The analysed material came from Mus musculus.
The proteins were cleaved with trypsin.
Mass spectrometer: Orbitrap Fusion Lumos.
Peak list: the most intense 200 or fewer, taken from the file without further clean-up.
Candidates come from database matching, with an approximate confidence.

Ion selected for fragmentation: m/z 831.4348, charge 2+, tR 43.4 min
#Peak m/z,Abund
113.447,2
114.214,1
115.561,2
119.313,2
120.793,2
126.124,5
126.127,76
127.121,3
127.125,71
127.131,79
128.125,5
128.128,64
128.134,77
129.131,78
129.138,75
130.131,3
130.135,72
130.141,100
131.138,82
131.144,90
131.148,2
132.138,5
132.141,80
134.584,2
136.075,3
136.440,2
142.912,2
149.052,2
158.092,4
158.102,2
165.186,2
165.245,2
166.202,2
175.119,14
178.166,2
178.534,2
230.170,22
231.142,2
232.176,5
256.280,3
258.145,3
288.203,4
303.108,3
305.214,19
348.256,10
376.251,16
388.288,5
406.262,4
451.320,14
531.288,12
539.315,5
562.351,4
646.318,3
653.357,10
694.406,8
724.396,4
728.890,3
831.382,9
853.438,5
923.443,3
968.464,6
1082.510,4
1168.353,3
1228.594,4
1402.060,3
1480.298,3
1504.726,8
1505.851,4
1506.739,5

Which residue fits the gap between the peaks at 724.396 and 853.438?
Taking the difference yields 129.042, in agreement with glutamate (E), residue mass 129.043.

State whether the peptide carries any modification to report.
Yes. Modification list: a TMTpro tag on the N-terminus and a TMTpro tag on K9.

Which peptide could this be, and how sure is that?
* [TMTpro]-AYNAEDNEK[TMTpro] 99%

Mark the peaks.
130.14 is reporter, 131.14 is reporter, 131.14 is reporter, 132.14 is reporter, 127.13 is reporter, 129.13 is reporter, 128.13 is reporter, 126.13 is reporter, 129.14 is reporter, 130.14 is reporter, 127.13 is reporter, 128.13 is reporter, 305.21 is whole tag, 376.25 is b1, 451.32 is y1, 348.26 is a1, 653.36 is b3, 694.41 is y3, 968.46 is b6, 853.44 is b5, 539.32 is b2, 128.13 is reporter, 126.12 is reporter, 132.14 is reporter, 562.35 is y2-H2O, 1082.51 is b7, 724.40 is b4, 130.13 is reporter, 136.08 is imm Y, 127.12 is reporter, 131.15 is reporter